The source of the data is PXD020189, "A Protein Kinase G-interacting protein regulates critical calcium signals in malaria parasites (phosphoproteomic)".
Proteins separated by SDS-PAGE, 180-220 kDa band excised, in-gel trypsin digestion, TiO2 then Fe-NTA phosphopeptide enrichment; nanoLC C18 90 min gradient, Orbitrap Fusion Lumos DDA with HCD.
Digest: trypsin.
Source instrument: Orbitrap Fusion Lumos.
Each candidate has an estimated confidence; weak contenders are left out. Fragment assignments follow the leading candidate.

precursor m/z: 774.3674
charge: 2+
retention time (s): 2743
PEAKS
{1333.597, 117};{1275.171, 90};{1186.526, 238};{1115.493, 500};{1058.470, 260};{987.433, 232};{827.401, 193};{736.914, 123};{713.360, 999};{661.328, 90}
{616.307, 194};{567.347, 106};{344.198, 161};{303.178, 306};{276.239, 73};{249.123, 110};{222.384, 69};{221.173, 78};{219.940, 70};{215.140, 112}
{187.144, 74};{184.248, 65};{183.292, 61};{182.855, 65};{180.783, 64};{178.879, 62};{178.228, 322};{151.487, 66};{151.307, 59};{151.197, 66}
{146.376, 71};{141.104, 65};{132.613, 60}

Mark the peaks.
303.18: y3 +AGR
616.31: y6 +PTD
713.36: y7 +P
827.40: y8 +N
987.43: y9 +C[+57.0215]
1058.47: y10 +A
1115.49: y11 +G
1186.53: y12 +A
1333.60: y13 +F
215.14: b2 +IT
344.20: b3-H2O
187.14: a2
249.12: internal TF

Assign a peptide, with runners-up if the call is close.
ITFAGAC[+57.0215]NPPTDAGR
Match confidence: 99%
Alternative assignments: n/a

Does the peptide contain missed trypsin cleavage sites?
Missed sites: 0.

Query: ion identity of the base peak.
You are looking at y7 at m/z 713.360, which corresponds to the last 7 residues (PPTDAGR), charge 1+.

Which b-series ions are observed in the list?
b2.

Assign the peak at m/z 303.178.
The signal at m/z 303.178 corresponds to y3, namely the last 3 residues (AGR), charge 1+.